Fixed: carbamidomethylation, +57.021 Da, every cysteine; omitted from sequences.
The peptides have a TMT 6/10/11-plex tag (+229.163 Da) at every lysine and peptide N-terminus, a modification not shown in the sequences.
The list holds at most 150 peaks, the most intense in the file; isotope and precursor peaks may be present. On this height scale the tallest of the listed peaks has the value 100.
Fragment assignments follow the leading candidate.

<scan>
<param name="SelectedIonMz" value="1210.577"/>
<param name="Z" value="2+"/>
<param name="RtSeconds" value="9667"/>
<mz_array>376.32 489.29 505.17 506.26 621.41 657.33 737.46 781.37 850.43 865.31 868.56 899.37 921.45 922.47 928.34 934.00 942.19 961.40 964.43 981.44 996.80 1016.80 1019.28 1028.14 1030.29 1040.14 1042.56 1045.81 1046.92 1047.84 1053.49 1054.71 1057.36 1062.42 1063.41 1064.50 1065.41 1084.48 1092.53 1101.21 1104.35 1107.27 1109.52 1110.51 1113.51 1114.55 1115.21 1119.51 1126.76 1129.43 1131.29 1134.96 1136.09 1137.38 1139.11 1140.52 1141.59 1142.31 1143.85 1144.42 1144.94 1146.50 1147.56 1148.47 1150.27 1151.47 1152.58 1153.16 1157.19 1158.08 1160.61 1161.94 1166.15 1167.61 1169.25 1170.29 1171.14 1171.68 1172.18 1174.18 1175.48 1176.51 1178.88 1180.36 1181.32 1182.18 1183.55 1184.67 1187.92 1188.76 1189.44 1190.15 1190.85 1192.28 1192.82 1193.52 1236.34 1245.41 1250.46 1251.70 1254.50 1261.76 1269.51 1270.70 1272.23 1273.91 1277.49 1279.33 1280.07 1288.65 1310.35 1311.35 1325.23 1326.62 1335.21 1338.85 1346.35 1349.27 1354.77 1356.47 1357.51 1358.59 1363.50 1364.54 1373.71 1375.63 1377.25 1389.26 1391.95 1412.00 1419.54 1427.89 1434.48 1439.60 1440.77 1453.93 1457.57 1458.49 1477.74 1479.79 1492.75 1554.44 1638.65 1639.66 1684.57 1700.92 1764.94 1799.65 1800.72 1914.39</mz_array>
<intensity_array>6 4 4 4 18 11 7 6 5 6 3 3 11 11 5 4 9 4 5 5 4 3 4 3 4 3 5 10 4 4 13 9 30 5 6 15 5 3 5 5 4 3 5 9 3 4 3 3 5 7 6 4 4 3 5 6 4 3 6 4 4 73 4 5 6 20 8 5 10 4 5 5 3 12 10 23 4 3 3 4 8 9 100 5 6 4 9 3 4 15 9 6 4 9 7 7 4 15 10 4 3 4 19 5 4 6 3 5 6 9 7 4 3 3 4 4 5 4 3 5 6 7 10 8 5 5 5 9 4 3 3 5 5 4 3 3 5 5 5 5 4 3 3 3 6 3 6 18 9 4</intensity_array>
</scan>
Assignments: y9+ 1064.50, y10+ 1151.47, y11+ 1250.46, y12+ 1363.50, y13+ 1492.75, y15+ 1799.65, b2+ 506.26, b3+ 621.41, b4+ 781.37, b5+ 928.34, b6+ 1057.36, b7+ 1170.29, b8+ 1269.51, b9+ 1356.47, y9+ isotope 1065.41, b7+ isotope 1171.14, b8+ isotope 1270.70, y12+ isotope 1364.54, y15+ isotope 1800.72
Top candidate: FEDCFEIVSPMINATFDR (0.90)
Mods: only the fixed ones | Explained intensity: 20% | Bond coverage: 8 of 17 | Organism: Mus musculus | Measured neutral mass: 2419.139 Da | Order taken from the database: F1-E2, P10-R18

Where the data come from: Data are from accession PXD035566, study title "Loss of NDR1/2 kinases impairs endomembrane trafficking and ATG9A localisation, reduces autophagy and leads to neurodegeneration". This one is from Mus musculus. Recorded for this sample: strain: C57BL/6J background; material: hippocampus; time: postnatal day 20; extract: total proteome (phospho-enrichment flow-through), high-pH reversed-phase fraction; tmt mix: 5 control and 5 Ndr1/2 double knockout hippocampi; fraction: high-pH fraction 4. Digested with trypsin. Mass spectrometer: Orbitrap Eclipse. Fragmentation method: CID. MS2 resolution: low (0.5 m/z tolerance).